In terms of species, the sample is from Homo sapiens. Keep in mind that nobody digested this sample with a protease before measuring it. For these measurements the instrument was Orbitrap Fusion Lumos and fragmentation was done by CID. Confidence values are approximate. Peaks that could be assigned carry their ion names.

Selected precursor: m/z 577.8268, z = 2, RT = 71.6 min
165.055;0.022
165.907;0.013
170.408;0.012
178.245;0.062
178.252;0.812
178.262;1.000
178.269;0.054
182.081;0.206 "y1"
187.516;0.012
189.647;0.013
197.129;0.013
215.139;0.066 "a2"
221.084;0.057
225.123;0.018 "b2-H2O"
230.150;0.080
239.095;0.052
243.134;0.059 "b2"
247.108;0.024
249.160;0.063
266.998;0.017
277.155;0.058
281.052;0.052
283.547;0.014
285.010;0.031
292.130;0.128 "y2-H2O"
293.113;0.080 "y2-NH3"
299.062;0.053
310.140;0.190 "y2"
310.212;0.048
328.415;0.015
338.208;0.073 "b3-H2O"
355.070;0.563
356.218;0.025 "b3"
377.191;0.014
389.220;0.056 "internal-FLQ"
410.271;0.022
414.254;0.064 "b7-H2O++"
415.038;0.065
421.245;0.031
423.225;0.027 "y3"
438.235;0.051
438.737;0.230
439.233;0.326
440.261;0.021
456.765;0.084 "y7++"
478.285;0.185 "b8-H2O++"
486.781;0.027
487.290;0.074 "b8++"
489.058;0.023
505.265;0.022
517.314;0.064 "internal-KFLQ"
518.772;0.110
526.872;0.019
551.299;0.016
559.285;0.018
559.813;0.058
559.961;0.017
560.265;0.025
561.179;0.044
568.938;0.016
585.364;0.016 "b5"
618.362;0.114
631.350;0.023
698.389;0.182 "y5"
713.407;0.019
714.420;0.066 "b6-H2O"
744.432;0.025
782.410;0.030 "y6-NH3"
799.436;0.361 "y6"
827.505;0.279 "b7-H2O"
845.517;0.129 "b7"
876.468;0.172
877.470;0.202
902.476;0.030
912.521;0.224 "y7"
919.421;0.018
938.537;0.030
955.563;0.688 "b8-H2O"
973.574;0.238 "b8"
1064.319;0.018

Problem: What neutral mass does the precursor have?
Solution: The calculation (m/z − 1.00728) × 2 returns 1153.639 Da.

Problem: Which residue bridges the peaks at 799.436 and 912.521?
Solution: Observed difference: 113.085. Matching residue: leucine or isoleucine (L/I). Residue mass: 113.084.

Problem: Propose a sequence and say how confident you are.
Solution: ELITKFLQY (0.99)

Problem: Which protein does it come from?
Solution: Cyclin-dependent kinase 17 (CDK17, Q00537), residues 448 to 456.

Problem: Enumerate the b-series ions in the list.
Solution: b2, b3, b5, b7 and b8.

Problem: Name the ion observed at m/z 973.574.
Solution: m/z 973.574 is assigned as b8, that is, the first 8 residues (ELITKFLQ), charge 1+.

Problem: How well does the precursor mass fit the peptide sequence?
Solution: The expected m/z is 577.8264, making the error +0.6 ppm.